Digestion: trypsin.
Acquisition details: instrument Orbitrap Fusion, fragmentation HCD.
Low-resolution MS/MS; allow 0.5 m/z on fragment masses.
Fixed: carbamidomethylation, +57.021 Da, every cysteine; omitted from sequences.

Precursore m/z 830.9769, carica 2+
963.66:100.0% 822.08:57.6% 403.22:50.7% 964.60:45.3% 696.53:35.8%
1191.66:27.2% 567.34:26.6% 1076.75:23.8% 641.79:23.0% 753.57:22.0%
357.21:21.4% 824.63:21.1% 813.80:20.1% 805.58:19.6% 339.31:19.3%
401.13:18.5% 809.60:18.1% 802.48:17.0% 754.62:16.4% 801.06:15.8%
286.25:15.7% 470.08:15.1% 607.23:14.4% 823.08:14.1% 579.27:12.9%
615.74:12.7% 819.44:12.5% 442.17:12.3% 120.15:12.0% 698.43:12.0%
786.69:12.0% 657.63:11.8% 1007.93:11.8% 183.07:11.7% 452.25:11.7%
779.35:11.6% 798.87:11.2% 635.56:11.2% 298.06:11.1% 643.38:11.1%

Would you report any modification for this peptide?
Negative.

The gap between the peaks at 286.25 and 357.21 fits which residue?
It works out to 70.96, which fits alanine (A) (residue mass 71.04).

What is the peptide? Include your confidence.
* LATALDLPLGPPVPMR - confident

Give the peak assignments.
286.25 → b3+
339.31 → b4-H2O+
357.21 → b4+
403.22 → y3+
452.25 → b5-H2O+
567.34 → b6-H2O+
696.53 → y6+
698.43 → b7+
753.57 → y7+
822.08 → precursor-H2O++
963.66 → y9+
964.60 → y9+ isotope
1076.75 → y10+
1191.66 → y11+